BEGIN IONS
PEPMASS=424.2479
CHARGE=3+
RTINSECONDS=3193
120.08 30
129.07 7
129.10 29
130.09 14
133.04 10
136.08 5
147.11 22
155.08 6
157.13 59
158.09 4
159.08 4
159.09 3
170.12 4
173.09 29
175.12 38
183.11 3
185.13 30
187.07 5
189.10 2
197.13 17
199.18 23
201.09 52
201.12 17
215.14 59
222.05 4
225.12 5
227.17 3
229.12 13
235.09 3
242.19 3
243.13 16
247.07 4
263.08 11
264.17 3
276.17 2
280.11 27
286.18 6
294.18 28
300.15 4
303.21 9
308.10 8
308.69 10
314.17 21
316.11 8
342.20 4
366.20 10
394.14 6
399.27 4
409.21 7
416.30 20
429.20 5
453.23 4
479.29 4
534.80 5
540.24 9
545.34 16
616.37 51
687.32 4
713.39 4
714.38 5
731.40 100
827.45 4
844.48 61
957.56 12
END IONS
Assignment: LAEIIDAELKR
Assignment confidence: 0.99
Modifications: none
Calculated monoisotopic mass: 1269.7293 Da
Error: -5.8 ppm
Matched intensity: 72%
Bonds covered: 9 of 10
Protein's organism: Mus musculus
Peak annotations: 175.12: y1; 303.21: y2; 416.30: y3; 545.34: y4; 616.37: y5; 308.69: y5^2; 731.40: y6; 366.20: y6^2; 844.48: y7; 957.56: y8; 479.29: y8^2; 185.13: b2; 314.17: b3; 158.09: y1-NH3; 399.27: y3-NH3; 264.17: y4-H2O^2; 713.39: y6-H2O; 714.38: y6-NH3; 827.45: y7-NH3; 534.80: y9-H2O^2; 157.13: a2; 159.08: int(DA-CO); 173.09: int(AE-CO); 187.07: int(DA); 199.18: int(II-CO); 201.09: int(AE); 201.12: int(ID-CO); 215.14: int(EI-CO); 225.12: int(EI-H2O); 227.17: int(II); 229.12: int(ID); 242.19: int(LK); 243.13: int(EI); 300.15: int(IDA); 316.11: int(DAE); 342.20: int(IID); 429.20: int(IDAE)

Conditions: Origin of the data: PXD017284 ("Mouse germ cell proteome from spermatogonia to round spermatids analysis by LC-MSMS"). Organism: Mus musculus. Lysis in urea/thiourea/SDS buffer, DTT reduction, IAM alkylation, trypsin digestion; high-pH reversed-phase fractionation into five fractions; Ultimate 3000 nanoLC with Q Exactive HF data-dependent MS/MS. Sample details: material: male germ cells; fraction: fraction 2. Digestion protease: trypsin. Instrument: Q Exactive HF; fragmentation: HCD.